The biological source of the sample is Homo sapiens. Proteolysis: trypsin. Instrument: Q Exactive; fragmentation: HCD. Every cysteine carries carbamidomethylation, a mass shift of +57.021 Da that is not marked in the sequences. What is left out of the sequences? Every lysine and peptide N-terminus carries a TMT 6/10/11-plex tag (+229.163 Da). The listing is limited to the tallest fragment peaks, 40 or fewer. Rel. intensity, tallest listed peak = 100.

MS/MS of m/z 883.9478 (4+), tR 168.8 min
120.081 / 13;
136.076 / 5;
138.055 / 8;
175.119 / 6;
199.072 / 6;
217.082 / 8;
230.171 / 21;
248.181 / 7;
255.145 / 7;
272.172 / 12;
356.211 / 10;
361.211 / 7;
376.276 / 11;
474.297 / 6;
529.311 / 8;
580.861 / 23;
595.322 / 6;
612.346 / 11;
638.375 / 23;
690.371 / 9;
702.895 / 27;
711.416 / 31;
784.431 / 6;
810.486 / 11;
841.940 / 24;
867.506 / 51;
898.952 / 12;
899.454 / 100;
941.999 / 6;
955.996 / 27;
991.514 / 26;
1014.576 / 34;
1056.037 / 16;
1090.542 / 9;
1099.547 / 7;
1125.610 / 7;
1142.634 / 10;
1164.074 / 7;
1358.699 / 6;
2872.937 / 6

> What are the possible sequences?
MLSELKDEYDDLAESEQFGVVM(+15.99)GTVPR - 99%

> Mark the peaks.
175.12 (y1); 272.17 (y2); 529.31 (y5); 361.21 (b1); 474.30 (b2); 690.37 (b4); 580.86 (b6++); 638.38 (b7++); 702.90 (b8++); 784.43 (b9++); 841.94 (b10++); 899.45 (b11++); 956.00 (b12++); 991.51 (b13++); 1056.04 (b14++); 1099.55 (b15++); 1164.07 (b16++); 255.15 (y2-NH3); 612.35 (y6-CH4SO); 711.42 (y7-CH4SO); 810.49 (y8-CH4SO); 867.51 (y9-CH4SO); 1014.58 (y10-CH4SO); 1142.63 (y11-CH4SO); 1090.54 (b15-H2O++); 199.07 (int SE-H2O); 217.08 (int SE); 120.08 (imm. F); 136.08 (imm. Y); 230.17 (tag ion)

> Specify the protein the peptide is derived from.
Protein diaphanous homolog 1 (DIAPH1, O60610), residues 906 to 932.

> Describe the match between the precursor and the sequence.
A theoretical m/z of 883.9452 puts the error at +2.9 ppm.

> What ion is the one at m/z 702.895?
That's b8++ at m/z 702.895, in other words the first 8 residues (MLSELKDE), charge 2+.